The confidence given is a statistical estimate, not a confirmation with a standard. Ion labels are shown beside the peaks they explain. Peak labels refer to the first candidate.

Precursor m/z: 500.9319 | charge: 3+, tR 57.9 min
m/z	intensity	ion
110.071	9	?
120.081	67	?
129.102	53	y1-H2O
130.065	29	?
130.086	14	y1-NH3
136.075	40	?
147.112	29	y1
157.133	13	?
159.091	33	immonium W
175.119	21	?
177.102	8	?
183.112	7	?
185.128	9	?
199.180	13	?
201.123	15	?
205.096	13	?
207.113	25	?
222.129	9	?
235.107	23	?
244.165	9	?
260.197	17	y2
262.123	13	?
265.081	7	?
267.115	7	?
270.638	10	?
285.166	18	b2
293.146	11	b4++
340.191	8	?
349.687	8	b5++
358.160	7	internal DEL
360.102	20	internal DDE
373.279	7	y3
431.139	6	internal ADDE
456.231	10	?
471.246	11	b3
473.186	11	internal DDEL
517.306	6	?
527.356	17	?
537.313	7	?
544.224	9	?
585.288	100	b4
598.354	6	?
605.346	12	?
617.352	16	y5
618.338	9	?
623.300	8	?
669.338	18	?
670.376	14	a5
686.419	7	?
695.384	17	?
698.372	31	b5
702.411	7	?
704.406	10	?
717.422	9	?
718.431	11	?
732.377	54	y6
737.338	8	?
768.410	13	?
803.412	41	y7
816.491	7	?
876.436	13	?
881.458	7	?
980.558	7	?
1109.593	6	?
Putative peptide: RQWNLADDELLK
Probability correct: 99%
Close rivals: n/a
Mods: none | Monoisotopic mass: 1499.7732 Da | Intensity explained: 46% | Cleavages seen: 9 of 11 | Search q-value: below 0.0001 | Organism: Nasonia vitripennis | Precursor neutral mass: 1499.774 Da

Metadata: The material is from Nasonia vitripennis. Digestion was done with trypsin. Instrument for these spectra: Q Exactive HF.